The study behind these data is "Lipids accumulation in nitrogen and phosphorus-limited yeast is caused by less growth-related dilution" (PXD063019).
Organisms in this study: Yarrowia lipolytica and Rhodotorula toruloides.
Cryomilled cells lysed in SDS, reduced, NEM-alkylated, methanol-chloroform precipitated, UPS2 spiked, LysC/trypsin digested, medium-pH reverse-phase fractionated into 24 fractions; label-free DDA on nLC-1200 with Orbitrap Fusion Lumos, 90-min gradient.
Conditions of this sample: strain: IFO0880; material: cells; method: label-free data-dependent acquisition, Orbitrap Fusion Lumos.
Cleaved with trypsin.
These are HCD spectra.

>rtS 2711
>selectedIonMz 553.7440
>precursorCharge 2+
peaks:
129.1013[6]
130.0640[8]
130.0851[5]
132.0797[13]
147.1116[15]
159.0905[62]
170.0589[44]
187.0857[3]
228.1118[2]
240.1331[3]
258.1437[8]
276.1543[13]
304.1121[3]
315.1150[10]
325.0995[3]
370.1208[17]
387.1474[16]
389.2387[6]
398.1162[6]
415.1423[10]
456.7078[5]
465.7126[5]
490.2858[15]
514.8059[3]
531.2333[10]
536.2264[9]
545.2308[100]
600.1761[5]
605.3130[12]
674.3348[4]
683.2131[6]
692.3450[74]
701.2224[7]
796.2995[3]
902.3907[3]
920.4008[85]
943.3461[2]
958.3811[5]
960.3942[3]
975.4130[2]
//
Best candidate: WC[Nethylmaleimide]SDTLEK
Probability correct: 0.99
Competing matches: none found
Formula: C48H71N11O17S
Theoretical neutral mass: 1105.4750 Da
Intensity explained: 71%
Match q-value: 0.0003
Order taken from the database: none
Annotated peaks: 545.2308 p-17(2+), 920.4008 y7, 692.3450 y6, 159.0905 Imm-W, 387.1474 a2, 490.2858 y4, 147.1116 y1, 276.1543 y2, 605.3130 y5, 415.1423 b2, 258.1437 y2-18, 129.1013 y1-18, 389.2387 y3, 130.0851 y1-17, 674.3348 y6-18, 902.3907 y7-18, 304.1121 internal SDT